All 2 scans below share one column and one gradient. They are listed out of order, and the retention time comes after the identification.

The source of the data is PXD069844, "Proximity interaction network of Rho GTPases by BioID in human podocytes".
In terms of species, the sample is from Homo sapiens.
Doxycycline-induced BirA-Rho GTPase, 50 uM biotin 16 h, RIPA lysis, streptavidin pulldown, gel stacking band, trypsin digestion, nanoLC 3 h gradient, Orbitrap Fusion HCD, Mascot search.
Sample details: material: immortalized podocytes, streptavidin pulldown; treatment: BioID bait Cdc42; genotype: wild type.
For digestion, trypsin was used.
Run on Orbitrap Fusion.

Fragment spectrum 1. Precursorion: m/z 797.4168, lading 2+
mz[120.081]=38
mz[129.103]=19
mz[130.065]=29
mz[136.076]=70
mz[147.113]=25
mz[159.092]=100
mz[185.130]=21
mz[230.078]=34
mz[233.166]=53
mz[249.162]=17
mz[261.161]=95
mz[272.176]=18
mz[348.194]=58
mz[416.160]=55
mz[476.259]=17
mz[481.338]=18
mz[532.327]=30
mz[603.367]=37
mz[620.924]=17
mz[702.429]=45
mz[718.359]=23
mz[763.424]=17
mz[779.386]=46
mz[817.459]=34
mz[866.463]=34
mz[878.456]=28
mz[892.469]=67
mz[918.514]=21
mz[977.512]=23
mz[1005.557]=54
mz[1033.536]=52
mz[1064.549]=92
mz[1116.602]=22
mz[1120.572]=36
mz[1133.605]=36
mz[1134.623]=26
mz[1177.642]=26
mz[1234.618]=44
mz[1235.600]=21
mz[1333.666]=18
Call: IFVNSN[Deamidated]TDVAPFLR
How sure: 99%
Fragment ions: {"532.327": "y4", "603.367": "y5", "702.429": "y6", "817.459": "y7", "918.514": "y8", "1033.536": "y9", "1120.572": "y10", "1234.618": "y11", "1333.666": "y12", "261.161": "b2", "233.166": "a2", "120.081": "F immonium"}
tR = 121.0 min

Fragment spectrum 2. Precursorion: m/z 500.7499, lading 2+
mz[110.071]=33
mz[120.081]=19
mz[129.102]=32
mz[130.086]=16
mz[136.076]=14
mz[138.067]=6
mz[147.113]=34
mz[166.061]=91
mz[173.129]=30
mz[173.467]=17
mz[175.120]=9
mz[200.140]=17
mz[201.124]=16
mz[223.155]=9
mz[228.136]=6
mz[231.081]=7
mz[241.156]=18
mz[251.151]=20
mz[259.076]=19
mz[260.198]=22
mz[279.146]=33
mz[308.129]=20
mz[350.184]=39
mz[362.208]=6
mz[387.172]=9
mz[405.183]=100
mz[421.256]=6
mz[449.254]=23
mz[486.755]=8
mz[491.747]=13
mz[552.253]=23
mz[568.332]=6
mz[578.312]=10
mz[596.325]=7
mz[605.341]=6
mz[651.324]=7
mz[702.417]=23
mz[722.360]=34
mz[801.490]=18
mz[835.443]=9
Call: [Formyl]-HIAVFPC[Carboxymethyl]K
How sure: 90%
Fragment ions: {"147.113": "y1", "308.129": "y2", "405.183": "y3", "552.253": "y4", "651.324": "y5", "722.360": "y6", "835.443": "y7", "166.061": "b1", "279.146": "b2", "350.184": "b3", "449.254": "b4", "596.325": "b5", "129.102": "y1-18", "130.086": "y1-17", "387.172": "y3-18", "578.312": "b5-18", "138.067": "a1", "251.151": "a2", "421.256": "a4", "491.747": "p-18^2+", "231.081": "int PC[Carboxymethyl]-28", "259.076": "int PC[Carboxymethyl]", "110.071": "H immonium", "120.081": "F immonium"}
tR = 88.1 min